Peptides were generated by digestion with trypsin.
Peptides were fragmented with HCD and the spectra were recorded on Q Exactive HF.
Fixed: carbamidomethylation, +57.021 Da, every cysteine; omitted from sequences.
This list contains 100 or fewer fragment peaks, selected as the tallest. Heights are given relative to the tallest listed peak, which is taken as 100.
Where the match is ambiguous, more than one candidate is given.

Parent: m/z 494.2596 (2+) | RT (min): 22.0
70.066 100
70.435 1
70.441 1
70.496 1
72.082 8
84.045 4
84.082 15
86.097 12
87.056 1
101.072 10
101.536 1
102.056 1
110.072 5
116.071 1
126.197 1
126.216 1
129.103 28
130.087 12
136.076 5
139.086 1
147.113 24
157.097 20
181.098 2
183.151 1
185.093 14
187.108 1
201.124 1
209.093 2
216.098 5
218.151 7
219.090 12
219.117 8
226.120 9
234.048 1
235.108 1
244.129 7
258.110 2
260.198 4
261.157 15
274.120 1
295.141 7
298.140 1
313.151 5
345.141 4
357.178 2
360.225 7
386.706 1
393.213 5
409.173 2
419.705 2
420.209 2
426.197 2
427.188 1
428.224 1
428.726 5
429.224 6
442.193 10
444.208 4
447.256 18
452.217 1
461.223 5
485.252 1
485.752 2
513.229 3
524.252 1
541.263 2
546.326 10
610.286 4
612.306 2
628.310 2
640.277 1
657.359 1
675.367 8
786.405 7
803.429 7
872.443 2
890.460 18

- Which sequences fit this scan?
  PSQEVSVNK (0.99)

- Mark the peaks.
  y1	147.113
y2	261.157
y3	360.225
y4	447.256
y5	546.326
y6	675.367
y7	803.429
y8	890.460
b2	185.093
b3	313.151
b4	442.193
b5	541.263
y1-H2O	129.103
y1-NH3	130.087
y2-NH3	244.129
y6-H2O	657.359
y7-NH3	786.405
y7-H2O++	393.213
y8-H2O	872.443
b3-H2O	295.141
b6-H2O	610.286
a2	157.097
p-H2O++	485.252
internal VS	187.108
internal SQ	216.098
internal QE	258.110
internal SQE	345.141
internal QEV	357.178
internal SQEV	444.208
immonium P	70.066
immonium V	72.082
immonium E-H2O	84.045
immonium K-NH3	84.082
immonium N	87.056
immonium Q	101.072
immonium E	102.056
p-H2O++ isotope	485.752